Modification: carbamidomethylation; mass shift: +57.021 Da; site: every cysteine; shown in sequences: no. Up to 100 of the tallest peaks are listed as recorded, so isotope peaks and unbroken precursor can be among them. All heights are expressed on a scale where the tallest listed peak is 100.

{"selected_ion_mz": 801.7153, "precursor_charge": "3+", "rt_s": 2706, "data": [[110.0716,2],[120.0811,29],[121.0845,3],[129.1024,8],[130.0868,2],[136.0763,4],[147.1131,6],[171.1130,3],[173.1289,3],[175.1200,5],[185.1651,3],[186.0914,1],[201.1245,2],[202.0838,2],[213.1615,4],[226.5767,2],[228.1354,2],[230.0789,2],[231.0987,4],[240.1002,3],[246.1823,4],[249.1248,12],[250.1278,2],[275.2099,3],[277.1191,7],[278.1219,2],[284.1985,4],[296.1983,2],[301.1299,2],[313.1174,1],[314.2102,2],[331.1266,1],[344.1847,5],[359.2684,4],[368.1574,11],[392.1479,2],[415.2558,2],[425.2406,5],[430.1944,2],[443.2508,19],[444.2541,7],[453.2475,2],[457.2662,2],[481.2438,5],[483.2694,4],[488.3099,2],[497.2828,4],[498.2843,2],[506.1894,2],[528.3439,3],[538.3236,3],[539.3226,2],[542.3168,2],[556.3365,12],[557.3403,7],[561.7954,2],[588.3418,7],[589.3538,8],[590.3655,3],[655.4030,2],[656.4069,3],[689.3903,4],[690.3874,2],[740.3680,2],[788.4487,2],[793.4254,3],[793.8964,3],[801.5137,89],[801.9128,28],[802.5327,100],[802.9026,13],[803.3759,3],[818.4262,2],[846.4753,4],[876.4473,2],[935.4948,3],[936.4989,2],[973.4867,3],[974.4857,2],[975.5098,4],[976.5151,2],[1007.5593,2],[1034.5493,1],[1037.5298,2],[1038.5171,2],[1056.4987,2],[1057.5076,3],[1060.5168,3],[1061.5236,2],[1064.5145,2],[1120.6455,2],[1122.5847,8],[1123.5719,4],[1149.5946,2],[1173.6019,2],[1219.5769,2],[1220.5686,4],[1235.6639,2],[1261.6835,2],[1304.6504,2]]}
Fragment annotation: 120.0811 is imm. F, 249.1248 is a_2, 129.1024 is y_1-H2O, 277.1191 is b_2, 588.3418 is y_5, 147.1131 is y_1, 689.3903 is y_6, 275.2099 is y_2, 935.4948 is y_8, 121.0845 is imm. F iso1, 788.4487 is y_7, 690.3874 is y_6 iso1, 250.1278 is a_2 iso1, 936.4989 is y_8 iso1, 430.1944 is internal SN(deam)LN, 392.1479 is b_3, 130.0868 is y_1-NH3, 1261.6835 is y_11, 506.1894 is b_4, 278.1219 is b_2 iso1, 818.4262 is y_15++, 1034.5493 is y_9
Peptide call: FEDNFDATSN(deam)LNVM(ox)VTPTDKK
Estimated confidence: 75%
Competing matches: FEDNFDATSNLN(deam)VM(ox)VTPTDKK, probability 15%
Protein match: Oxygen-evolving enhancer protein 2-1, chloroplastic (PSBP1, Q42029)
Position in protein: 126-146
Measured neutral mass: 2402.124 Da

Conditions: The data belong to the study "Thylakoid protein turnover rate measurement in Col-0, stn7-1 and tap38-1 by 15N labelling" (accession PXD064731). Sample from Arabidopsis thaliana. Experimental condition: strain: Col-0; genotype: wild type; treatment: 15N metabolic labelling. Enzyme: trypsin. The fragmentation method was HCD, and the measurements were made on Orbitrap Exploris 240.